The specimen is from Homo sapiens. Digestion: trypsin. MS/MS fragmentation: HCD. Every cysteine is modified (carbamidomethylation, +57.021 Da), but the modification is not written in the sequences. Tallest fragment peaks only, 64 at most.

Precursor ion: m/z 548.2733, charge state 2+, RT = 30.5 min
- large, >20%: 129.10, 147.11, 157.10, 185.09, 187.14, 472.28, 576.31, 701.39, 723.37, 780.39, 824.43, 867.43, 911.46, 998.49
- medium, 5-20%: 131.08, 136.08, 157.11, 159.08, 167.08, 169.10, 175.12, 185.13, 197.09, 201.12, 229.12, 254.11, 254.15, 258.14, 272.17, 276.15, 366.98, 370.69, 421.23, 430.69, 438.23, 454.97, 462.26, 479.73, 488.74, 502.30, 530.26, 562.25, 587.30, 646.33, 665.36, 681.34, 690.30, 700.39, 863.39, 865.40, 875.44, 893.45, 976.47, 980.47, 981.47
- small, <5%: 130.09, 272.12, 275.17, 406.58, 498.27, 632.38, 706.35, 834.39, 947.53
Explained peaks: 157.10 a2, 157.11 y1-H2O, 167.08 b2-H2O, 175.12 y1, 185.09 b2, 201.12 TV internal, 254.11 b3-H2O, 272.12 b3, 462.26 y4, 576.31 y5, 706.35 y6-NH3, 723.37 y6, 824.43 y7, 893.45 y8-H2O, 911.46 y8, 980.47 y9-H2O, 981.47 y9-NH3, 998.49 y9
Assignment: PSSTFNTVSR - 0.99
Chemical formula: C46H74N14O17
Monoisotopic mass: 1094.5356 Da
Mass error: -3.3 ppm
Intensity explained: 45%
Organism: Homo sapiens